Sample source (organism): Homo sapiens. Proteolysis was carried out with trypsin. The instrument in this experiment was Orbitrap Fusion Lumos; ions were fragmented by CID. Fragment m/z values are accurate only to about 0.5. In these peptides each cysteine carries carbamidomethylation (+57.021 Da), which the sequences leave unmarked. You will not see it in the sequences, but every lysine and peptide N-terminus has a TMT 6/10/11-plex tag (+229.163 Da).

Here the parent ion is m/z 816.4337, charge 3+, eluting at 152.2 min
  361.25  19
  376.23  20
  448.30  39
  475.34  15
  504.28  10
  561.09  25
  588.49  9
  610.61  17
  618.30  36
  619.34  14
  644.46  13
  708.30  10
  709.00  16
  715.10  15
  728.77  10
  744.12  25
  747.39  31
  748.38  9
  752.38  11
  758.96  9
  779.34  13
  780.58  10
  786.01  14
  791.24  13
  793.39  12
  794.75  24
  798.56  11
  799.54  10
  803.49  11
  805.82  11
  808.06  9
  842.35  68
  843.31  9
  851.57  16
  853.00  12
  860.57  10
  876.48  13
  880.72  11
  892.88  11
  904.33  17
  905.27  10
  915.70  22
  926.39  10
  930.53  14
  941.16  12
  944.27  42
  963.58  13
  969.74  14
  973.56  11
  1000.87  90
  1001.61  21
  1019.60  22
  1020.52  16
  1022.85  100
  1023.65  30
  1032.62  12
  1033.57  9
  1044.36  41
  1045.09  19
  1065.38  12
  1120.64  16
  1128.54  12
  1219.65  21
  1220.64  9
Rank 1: SMPVFLDPADIATLEGISWR
Match probability: 99%
PTMs: only the fixed ones
Molecular formula: C109[13C]4H176N25[15N]O32S
Theoretical neutral mass: 2446.2769 Da
Precursor mass error: +1.0 ppm
Share of listed intensity explained: 40%
Bonds covered: 9 of 19
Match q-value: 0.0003
Protein match: FHF complex subunit HOOK-interacting protein 2B (FHIP2B, Q86V87)
Species: Homo sapiens
Order not shown by the fragments: S1-V4, F5-D7, P8-I11, I17-S18, W19-R20
Fragment assignments: y2 361.25 | y3 or b2 448.30 | y5 618.30 | y5 M+1 619.34 | b4 644.46 | b11(2+) 708.30 | y13(2+) 715.10 | b12(2+) 744.12 | y6 747.39 | y6 M+1 748.38 | y7 860.57 | b15(2+) 915.70 | b16(2+) 944.27 | y18(2+) or b17(2+) 1000.87 | b7-18 1001.61 | b7 1019.60 | b7 M+1 1020.52 | y9 1032.62 | y9 M+1 1033.57 | b18(2+) 1044.36